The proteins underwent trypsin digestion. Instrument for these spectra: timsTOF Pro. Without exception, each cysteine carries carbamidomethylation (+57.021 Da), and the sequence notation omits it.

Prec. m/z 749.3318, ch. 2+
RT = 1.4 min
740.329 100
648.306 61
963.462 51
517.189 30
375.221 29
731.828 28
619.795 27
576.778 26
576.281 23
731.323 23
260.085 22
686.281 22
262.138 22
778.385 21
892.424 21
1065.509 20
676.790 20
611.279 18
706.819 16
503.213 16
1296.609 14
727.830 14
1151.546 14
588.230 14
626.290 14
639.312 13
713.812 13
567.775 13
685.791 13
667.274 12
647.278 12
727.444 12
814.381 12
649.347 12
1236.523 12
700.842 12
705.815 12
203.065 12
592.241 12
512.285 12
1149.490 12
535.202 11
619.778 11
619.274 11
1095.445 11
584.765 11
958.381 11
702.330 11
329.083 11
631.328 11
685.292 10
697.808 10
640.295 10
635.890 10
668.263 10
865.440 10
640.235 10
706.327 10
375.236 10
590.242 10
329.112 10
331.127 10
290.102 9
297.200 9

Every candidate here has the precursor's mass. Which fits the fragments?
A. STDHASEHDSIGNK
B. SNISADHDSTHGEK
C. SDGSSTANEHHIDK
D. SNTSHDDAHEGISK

(C)
Compare the matched b and y ions: 1 for A, 2 for B, 16 for C and 1 for D.

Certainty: 0.99
Peak assignments:
- p-18^2+, 740.329
- y12^2+, 648.306
- y8, 963.462
- b6-18, 517.189
- y3, 375.221
- y11^2+, 619.795
- y10^2+ M+1, 576.778
- y10^2+, 576.281
- b3, 260.085
- y2, 262.138
- y6, 778.385
- y7, 892.424
- y11-17^2+, 611.279
- y10, 1151.546
- b7-18, 588.230
- b13-18^2+, 667.274
- y5, 649.347
- b12, 1236.523
- y13^2+, 705.815
- b2, 203.065
- y4, 512.285
- b6, 535.202
- y5-18, 631.328
- b4-18, 329.112